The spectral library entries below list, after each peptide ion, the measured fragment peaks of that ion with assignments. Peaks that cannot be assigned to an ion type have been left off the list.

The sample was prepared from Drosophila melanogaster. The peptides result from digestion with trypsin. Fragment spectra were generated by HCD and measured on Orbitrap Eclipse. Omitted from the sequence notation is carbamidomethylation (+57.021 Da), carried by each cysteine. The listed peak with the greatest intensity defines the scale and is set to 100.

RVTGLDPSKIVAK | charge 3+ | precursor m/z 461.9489
| 826.444 | 10 | [b(8)]
| 742.482 | 18 | [y(7)]
| 645.430 | 24 | [y(6)]
| 642.357 | 100 | [b(6)]
| 625.332 | 8 | [b(6)-NH3]
| 596.375 | 8 | [int. PSKIVA]
| 558.397 | 9 | [y(5)]
| 527.330 | 33 | [b(5)]
| 525.340 | 7 | [int. PSKIV]
| 499.334 | 15 | [a(5)]
| 430.303 | 10 | [y(4)]
| 426.271 | 6 | [int. PSKI]
| 414.246 | 37 | [b(4)]
| 371.745 | 47 | [y(7)(2+)]
| 317.218 | 10 | [y(3)]
| 313.187 | 9 | [int. PSK]
| 218.150 | 12 | [y(2)]
| 201.123 | 5 | [y(2)-NH3]
| 147.112 | 34 | [y(1)]
| 130.086 | 43 | [y(1)-NH3]
| 129.102 | 87 | [y(1)-H2O]
Confidence: 99%